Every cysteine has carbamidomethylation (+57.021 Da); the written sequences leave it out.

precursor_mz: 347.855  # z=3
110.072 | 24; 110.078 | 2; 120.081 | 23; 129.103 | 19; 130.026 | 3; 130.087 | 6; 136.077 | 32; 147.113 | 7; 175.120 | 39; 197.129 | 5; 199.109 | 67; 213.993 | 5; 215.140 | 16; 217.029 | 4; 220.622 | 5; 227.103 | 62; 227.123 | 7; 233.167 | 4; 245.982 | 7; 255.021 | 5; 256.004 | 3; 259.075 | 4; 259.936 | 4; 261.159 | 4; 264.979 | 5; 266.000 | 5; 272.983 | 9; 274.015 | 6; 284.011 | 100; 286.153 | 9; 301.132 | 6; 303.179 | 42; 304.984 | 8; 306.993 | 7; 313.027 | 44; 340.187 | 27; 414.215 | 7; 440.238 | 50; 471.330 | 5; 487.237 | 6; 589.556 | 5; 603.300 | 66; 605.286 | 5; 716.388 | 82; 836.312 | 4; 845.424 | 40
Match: VPELYHQR
Reliability: 99%
Close rivals: -
PTMs: none
Formula: C47H72N14O13
Intensity explained: 63%
Bond coverage: 6 of 7
From protein: KIF-binding protein (KIFBP, Q96EK5)
Observed mass: 1040.543 Da
Identified fragments:
110.07	immonium H
136.08	immonium Y
175.12	y(1)
197.13	b(2)
199.11	int. PE-CO
220.62	y(3)^2+
227.10	int. PE
286.15	y(2)-NH3
301.13	int. YH
303.18	y(2)
340.19	int. PEL
414.22	y(6)-H2O^2+
440.24	y(3)
603.30	y(4)
716.39	y(5)
845.42	y(6)

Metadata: The sample was obtained from Homo sapiens. MS2 fragmentation method: HCD.